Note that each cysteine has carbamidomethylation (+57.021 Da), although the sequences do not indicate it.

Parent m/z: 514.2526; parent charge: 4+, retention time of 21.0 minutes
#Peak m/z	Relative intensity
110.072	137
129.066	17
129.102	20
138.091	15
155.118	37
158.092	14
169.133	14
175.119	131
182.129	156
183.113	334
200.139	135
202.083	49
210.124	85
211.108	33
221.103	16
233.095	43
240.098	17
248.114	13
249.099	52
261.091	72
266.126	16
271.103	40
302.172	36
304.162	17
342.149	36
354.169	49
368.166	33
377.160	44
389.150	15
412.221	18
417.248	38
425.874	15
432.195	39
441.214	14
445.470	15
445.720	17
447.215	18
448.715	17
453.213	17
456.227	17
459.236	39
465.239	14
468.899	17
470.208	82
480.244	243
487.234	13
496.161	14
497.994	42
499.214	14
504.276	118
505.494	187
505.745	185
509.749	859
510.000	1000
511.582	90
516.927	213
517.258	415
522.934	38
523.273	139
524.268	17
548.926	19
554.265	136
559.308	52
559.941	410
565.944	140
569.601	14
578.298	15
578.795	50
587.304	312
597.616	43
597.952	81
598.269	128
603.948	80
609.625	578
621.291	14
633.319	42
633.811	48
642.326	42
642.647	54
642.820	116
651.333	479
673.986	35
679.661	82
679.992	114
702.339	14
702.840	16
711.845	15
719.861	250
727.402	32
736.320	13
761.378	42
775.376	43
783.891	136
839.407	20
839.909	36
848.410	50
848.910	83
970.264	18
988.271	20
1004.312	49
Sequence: QVMEQHQQQRQESLER (very strong)
Theoretical neutral mass: 2052.9759 Da; Mass error: +2.6 ppm; Explained intensity: 62%; Backbone bonds with an ion: 14 of 15; Source protein: Ena/VASP-like protein (EVL, Q9UI08); Organism: Homo sapiens; Precursor neutral mass: 2052.981 Da; Order taken from the database: Q9-R10
Matched peaks:
y1	175.119
y2	304.162
y3	417.248
y4	504.276
y5	633.319
y6	761.378
y8^2	523.273
y9^2	587.304
y10^2	651.333
y11^2	719.861
y11^3	480.244
y12^2	783.891
y12^3	522.934
y13^2	848.410
y13^3	565.944
y14^3	609.625
y15^3	642.647
y1-17	158.092
y9-18^2	578.298
y9-17^2	578.795
y10-18^2	642.326
y10-17^2	642.820
y12-17^2	775.376
y13-18^2	839.407
b2-18	210.124
b2-17	211.108
b3-17	342.149
b4-18	470.208
b5-18	598.269
b6-18^2	368.166
b7-18^2	432.195
b11-18^2	702.339
a2	200.139
prec-18^4	509.749
prec-17^4	510.000
internal ME-28	233.095
internal ME	261.091
internal QH	266.126
internal MEQ	389.150
H immonium	110.072
b11-18^2 iso1	702.840
y13-18^2 iso1	839.909
y13^2 iso1	848.910

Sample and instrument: Species sampled: Homo sapiens. enzyme=trypsin. These are HCD spectra.